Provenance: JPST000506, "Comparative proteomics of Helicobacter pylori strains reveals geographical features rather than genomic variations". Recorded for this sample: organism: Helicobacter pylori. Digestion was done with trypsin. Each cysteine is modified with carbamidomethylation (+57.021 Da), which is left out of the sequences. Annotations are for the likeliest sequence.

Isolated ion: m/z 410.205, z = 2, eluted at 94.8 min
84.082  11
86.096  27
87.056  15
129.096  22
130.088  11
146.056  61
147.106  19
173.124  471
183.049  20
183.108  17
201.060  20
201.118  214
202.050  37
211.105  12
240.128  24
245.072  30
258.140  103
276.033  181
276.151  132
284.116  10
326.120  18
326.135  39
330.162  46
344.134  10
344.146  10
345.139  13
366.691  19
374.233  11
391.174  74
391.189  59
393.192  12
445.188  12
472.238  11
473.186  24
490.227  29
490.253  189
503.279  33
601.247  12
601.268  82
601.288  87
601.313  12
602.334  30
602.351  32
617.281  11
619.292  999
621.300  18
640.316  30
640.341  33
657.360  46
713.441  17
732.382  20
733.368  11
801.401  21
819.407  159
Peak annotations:
* 276.151 = y2
* 391.189 = y3
* 490.253 = y4
* 619.292 = y5
* 732.382 = y6
* 366.691 = y6^2
* 330.162 = b3
* 130.088 = y1-17
* 258.140 = y2-18
* 472.238 = y4-18
* 601.288 = y5-18
* 819.407 = precursor
* 326.135 = int EVD-18
* 344.146 = int EVD
* 473.186 = int EVDE
* 84.082 = Imm-K-17
* 86.096 = Imm-L/I
Leading candidate: SLEVDEK
Conf.: near certain, 99%
Modified residues: none; Molecular formula: C34H58N8O15; Monoisotopic mass: 818.4022 Da; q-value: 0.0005; Observed mass: 818.395 Da; Order taken from the database: E6-K7